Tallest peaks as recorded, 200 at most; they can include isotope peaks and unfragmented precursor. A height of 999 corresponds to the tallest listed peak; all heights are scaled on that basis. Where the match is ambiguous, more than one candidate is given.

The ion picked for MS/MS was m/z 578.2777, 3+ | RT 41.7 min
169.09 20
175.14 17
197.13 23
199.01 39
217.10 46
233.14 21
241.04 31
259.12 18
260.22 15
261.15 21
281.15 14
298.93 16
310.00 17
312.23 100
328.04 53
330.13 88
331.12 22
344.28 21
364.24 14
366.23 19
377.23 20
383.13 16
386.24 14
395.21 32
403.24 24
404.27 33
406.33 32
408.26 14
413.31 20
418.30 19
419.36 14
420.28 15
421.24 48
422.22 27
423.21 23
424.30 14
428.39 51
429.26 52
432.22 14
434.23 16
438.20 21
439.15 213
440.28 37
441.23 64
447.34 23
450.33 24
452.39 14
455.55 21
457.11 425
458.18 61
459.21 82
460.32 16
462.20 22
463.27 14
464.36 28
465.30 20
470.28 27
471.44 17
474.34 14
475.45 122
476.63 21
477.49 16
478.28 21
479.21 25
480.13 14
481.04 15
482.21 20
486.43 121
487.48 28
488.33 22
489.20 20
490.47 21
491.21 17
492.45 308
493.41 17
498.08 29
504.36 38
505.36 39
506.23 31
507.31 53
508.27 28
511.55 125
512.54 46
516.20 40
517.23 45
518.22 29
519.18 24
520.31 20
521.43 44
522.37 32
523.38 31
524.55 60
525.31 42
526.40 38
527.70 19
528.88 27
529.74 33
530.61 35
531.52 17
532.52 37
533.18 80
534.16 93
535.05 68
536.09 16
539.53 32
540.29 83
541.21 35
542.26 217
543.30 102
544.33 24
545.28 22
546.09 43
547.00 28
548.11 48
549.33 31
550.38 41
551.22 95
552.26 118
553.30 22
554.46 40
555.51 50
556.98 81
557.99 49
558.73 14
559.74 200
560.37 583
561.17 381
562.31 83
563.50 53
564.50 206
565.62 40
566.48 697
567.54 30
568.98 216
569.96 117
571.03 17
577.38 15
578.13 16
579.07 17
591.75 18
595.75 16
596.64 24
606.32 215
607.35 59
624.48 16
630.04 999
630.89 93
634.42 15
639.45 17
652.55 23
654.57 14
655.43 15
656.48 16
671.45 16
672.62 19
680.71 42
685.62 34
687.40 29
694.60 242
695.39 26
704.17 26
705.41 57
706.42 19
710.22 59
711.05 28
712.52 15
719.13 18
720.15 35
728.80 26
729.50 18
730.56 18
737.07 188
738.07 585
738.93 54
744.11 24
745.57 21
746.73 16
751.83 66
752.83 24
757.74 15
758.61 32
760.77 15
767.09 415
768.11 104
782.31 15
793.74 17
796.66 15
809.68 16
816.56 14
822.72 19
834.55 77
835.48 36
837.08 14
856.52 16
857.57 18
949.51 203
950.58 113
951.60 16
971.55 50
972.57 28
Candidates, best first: {"EESQ(deam)IPVDEVFFHR": "98%"}
Mods: deamidation on Q4
Molecular formula: C78H113N19O26
Monoisotopic mass: 1731.8104 Da
Precursor error: +0.5 ppm
Bonds covered: 9 of 13
Protein: CCAAT/enhancer-binding protein zeta (CEBPZ, Q03701)
Organism: Homo sapiens
Residues whose order the peaks leave open: I5-V7, H13-R14
Marked peaks:
  312.23 y2 +HR
  459.21 y3 +F
  606.32 y4 +F
  705.41 y5 +V
  834.55 y6 +E
  949.51 y7 +D
  475.45 y7^2
  630.04 y10^2 +IPV
  694.60 y11^2 +Q(deam)
  738.07 y12^2 +S
  492.45 y12^3
  457.11 b4-H2O
  564.50 b10^2 or y9-H2O^2
  460.32 y3+i
  607.35 y4+i
  706.42 y5+i
  835.48 y6+i
  950.58 y7+i

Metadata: This one is from Homo sapiens. Sample conditions: strain: HEK293T; material: cells; treatment: bait: MALAT1-targeting guide RNA; method: CARPID proximity labelling, LC-MS/MS. Proteolysis was carried out with trypsin. Fragment tolerance: 0.5 m/z.